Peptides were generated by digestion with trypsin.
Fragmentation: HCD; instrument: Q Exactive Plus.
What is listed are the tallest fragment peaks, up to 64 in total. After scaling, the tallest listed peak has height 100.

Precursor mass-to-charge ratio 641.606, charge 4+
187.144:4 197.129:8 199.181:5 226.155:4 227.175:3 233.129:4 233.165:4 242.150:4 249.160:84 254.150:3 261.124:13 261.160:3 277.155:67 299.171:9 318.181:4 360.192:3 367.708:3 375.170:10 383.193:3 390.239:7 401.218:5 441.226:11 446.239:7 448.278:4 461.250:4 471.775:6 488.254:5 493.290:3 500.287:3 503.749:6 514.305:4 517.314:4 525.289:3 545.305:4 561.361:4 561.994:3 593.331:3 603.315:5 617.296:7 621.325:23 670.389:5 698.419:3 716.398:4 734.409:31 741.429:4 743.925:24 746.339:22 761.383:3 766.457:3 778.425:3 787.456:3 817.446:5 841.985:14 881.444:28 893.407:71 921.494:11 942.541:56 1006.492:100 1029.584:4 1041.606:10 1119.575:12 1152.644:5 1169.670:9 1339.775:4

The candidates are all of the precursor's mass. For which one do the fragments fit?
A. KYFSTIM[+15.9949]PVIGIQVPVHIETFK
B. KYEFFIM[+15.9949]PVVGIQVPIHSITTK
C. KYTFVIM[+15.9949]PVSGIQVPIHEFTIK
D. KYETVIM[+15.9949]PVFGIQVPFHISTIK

Candidate D, KYETVIM[+15.9949]PVFGIQVPFHISTIK. Matched fragment ions of the b and y series: 0 for A, 0 for B, 0 for C and 16 for D.

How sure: 99%
What each peak is:
448.28  y4
561.36  y5
698.42  y6
942.54  y8
471.78  y8++
1041.61  y9
1169.67  y10
1339.78  y12
670.39  y12++
743.93  y13++
841.99  y15++
621.33  b5
734.41  b6
367.71  b6++
881.44  b7
441.23  b7++
1152.64  y10-NH3
603.32  b5-H2O
716.40  b6-H2O
817.45  b7-CH4SO
593.33  a5
299.17  internal GIQ
318.18  internal FGI
360.19  internal VIM[+15.9949]
401.22  internal PVFG
446.24  internal FGIQ
514.31  internal PVFGI
Probable co-eluting peptide: YLIFEELC[+125.0477]K [z=2] - b2 277.16, y2 375.17, b3 390.24, y3 488.25, y4 617.30, y5 746.34, y6 893.41, y7 1006.49, y8 1119.58